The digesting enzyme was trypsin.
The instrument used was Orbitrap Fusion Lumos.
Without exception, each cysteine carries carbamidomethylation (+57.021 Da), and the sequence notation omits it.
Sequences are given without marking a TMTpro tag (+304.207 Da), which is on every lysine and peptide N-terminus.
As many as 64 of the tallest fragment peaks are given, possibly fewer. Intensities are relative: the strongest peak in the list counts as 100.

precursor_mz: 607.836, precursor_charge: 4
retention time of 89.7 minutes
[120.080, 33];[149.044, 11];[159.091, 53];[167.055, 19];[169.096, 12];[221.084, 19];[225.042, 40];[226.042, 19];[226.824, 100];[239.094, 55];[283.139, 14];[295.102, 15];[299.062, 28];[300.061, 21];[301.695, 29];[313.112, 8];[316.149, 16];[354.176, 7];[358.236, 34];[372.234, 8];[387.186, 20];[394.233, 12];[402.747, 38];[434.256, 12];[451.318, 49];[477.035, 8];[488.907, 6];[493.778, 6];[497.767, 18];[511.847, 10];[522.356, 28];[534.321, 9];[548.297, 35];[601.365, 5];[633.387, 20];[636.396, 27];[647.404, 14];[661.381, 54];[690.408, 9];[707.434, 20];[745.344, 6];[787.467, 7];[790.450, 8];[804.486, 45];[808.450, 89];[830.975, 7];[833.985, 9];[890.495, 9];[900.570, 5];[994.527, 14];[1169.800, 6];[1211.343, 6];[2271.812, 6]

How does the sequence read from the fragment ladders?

For the precursor at m/z 607.836 in charge state 4+, the neutral mass is 2427.315 Da.

Start at 19.018 (water plus a proton) and follow the y series from the C-terminus:
y1 451.318: +432.300 = K(+304.21)
y2 522.356: +71.038 = A
y3 636.396: +114.040 = N
y4 707.434: +71.038 = A
y5 804.486: +97.052 = P
End of the y ladder to MH+: 1623.84 = a gap that this step does not resolve

b ions read from the N-terminal end; the starting point is a proton (1.007):
b1 434.256: +433.249 = E with the terminal +304.21
b? 548.297: +114.041 = a gap consistent with N, or G + G
b? 661.381: +113.084 = L/I
b? 808.450: +147.069 = F
b? 994.527: +186.077 = W

The complement of y 804.486 lies 630.32 from b 994.527: a gap that this step does not resolve

Combined: E{114.041}LFW{630.32}PANAK. These steps give only the mass of each gap. I and L are not distinguished.

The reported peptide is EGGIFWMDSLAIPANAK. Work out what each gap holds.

The gap of 114.041 is GG, calculated 114.043.
The gap of 630.32 is MDSLAI, calculated 630.305.
Peptide mass: 2427.312 Da (calculated).

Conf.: 99%
Annotated peaks:
ion	m/z
y1	451.32
y2	522.36
y3	636.40
y4	707.43
y5	804.49
y5²⁺	402.75
b1	434.26
b3	548.30
b4	661.38
b5	808.45
b6	994.53
y4-NH3	690.41
y5-NH3	787.47
y5-NH3²⁺	394.23
a4	633.39
internal PA	169.10
internal PAN	283.14
internal DSL	316.15
internal PANA	354.18
internal DSLA	387.19
imm(F)	120.08
imm(W)	159.09